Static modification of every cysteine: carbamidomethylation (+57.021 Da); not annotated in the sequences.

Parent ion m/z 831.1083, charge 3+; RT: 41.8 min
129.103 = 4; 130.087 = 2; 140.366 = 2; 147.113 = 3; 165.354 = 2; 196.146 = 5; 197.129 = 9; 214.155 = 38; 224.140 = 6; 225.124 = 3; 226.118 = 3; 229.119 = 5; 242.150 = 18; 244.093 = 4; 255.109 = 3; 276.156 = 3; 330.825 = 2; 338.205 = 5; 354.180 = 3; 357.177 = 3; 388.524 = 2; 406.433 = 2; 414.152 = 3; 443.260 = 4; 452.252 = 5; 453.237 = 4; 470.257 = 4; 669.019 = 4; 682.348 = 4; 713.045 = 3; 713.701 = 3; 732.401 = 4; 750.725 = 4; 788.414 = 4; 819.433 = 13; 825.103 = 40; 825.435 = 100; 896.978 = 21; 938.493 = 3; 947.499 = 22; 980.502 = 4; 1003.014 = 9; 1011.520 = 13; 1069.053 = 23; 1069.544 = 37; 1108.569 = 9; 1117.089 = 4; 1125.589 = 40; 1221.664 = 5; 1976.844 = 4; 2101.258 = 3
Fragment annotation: 825.44 precursor-NH3 3+ | 1125.59 y19 2+ | 825.10 precursor-H2O 3+ | 214.16 a2 | 1069.05 y18 2+ | 947.50 y16 2+ | 896.98 y15 2+ | 242.15 b2 | 1011.52 y17 2+ | 1108.57 y9 | 1003.01 y17-NH3 2+ | 224.14 b2-H2O | 229.12 int(LD) | 1221.66 y10 | 338.21 b3-NH3 | 452.25 b4-H2O | 750.73 y19 3+ | 732.40 y12 2+ | 244.09 int(DQ) | 129.10 y1-H2O | 682.35 b6-NH3 | 980.50 y8 | 453.24 b4-NH3 | 470.26 b4 | 1117.09 y19-NH3 2+ | 938.49 y16-H2O 2+ | 276.16 y2 | 147.11 y1 | 357.18 int(LDQ) | 225.12 b2-NH3 | 130.09 y1-NH3
ID: QILDQTSEINKLQDKNSFLEK
Certainty: 0.99
PTMs: none; Calculated mass: 2490.2966 Da; Species: Homo sapiens; Measured neutral mass: 2490.303 Da; Order not fixed by the main ion series: Q1-I2, S7-I9, N10-K11, D14-L19

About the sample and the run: Sampled organism(s): Homo sapiens. Enzyme used for proteolysis: trypsin. Dissociation method: HCD.